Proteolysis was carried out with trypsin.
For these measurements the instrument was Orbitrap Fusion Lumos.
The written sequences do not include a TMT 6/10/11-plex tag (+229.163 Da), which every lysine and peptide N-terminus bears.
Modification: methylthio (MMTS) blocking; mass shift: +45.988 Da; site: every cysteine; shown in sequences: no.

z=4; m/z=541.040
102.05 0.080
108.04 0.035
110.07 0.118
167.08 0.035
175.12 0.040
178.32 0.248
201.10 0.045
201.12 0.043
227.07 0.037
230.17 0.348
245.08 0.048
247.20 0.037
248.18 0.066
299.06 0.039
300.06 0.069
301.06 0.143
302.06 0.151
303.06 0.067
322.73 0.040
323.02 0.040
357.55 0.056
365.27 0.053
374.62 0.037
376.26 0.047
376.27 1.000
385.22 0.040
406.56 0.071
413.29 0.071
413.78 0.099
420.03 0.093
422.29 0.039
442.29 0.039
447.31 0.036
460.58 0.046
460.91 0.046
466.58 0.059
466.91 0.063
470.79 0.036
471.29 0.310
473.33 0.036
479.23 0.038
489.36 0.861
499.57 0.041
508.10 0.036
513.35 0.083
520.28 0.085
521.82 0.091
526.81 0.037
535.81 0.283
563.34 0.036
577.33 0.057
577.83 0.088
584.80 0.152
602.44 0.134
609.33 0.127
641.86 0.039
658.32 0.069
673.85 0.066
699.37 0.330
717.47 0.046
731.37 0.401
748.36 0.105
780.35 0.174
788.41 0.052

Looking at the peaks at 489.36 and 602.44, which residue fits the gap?
The observed gap, 113.08, agrees with the residue mass of leucine or isoleucine (L/I), 113.08.

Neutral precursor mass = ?
2160.131 Da, found by subtracting 1.00728 from the m/z and multiplying the difference by 4.

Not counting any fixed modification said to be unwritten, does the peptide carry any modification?
Yes, the peptide carries phosphorylation on S4 and oxidation on M7.

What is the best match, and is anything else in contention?
GKIS[Phospho]DEM[Oxidation]EDIIK (almost certain, 99%)

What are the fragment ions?
immonium E: 102.05
internal-DE-H2O: 227.07
intact tag: 230.17
internal-DE: 245.08
b2^2: 322.73
y1: 376.27
b4-H3PO4^2: 413.78
b5-H3PO4^2: 471.29
y2: 489.36
b5^2: 520.28
b6-H3PO4^2: 535.81
b6^2: 584.80
y3: 602.44
b7-H3PO4^2: 609.33
b7^2: 658.32
b8-H3PO4^2: 673.85
y4: 717.47
b9-H3PO4^2: 731.37
b9^2: 780.35